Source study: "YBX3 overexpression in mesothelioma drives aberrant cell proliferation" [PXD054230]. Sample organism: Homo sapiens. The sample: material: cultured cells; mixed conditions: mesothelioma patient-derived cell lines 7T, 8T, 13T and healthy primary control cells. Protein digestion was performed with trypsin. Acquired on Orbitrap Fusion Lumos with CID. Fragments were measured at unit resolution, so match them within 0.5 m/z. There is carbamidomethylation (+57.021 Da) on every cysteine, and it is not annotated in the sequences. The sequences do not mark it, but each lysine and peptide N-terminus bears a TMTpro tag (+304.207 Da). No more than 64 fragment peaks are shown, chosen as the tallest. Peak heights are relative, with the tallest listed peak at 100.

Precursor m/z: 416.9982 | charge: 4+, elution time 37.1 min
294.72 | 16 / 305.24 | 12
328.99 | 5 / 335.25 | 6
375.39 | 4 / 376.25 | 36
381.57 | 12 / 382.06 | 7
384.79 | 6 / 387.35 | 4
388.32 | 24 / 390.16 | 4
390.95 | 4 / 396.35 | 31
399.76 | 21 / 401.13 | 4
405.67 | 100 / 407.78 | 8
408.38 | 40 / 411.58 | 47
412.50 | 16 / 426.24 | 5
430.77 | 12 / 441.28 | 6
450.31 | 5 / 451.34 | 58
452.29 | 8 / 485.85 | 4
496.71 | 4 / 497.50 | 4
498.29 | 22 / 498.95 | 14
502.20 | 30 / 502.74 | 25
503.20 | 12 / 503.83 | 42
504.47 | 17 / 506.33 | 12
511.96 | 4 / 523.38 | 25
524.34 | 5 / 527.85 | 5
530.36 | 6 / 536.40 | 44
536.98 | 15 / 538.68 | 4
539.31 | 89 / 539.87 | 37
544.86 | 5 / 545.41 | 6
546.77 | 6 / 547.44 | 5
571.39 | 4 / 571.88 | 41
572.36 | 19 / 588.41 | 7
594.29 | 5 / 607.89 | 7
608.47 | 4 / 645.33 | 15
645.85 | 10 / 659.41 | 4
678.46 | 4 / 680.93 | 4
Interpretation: AFATRPEHK
Est. probability: 0.99
Chemical formula: C63[13C]14H123N17[15N]4O19 | Calculated monoisotopic mass: 1663.9655 Da | Precursor error: -1.1 ppm | Share of listed intensity explained: 44% | Cleavages seen: 6 of 8 | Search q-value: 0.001 | Protein match: Caspase-4 (CASP4, P49662) | Position in protein: 190-198 | Organism: Homo sapiens | Precursor neutral mass: 1663.964 Da
Marked peaks: 294.72 y2++; 376.25 b1; 405.67 b8+++; 407.78 y4++; 430.77 y8+++; 451.34 y1; 452.29 y1 isotope; 523.38 b2; 524.34 b2 isotope; 536.40 y6++; 539.31 b7++; 571.88 y7++; 588.41 y2; 594.29 b3; 645.33 y8++